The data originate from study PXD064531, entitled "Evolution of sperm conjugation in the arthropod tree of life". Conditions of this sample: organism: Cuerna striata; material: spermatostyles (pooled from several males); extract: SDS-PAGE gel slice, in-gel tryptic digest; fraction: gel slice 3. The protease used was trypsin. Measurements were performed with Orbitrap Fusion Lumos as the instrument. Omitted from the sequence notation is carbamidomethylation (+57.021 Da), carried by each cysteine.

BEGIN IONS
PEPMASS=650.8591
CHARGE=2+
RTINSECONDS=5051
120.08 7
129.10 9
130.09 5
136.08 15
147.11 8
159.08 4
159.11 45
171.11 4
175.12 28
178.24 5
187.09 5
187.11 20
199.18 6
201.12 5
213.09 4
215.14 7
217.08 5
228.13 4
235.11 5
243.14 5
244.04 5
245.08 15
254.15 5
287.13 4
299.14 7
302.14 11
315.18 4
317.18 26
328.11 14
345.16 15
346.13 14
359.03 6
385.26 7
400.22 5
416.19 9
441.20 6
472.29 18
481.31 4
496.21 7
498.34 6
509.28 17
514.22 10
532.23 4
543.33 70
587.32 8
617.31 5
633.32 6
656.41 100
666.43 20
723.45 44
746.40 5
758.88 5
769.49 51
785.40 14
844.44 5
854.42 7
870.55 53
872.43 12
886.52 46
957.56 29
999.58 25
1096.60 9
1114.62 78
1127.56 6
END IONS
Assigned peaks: AS internal (159.08), a2 (159.11), y1 (175.12), b2 (187.11), SL internal (201.12), TI internal (215.14), DE-CO internal (217.08), DE internal (245.08), b3 (302.14), DET-H2O internal (328.11), DET internal (346.13), y3 (385.26), y4 (472.29), b5-H2O (514.22), b5 (532.23), y5 (543.33), y6 (656.41), y7 (769.49), y8 (870.55), y9 (999.58), y10-H2O (1096.60), y10 (1114.62)
Top candidate: SVDETILASLPR, confident
Mods: none; Calculated mass: 1299.7034 Da; Explained intensity: 59%; Measured neutral mass: 1299.704 Da; Order taken from the database: S1-V2, L10-P11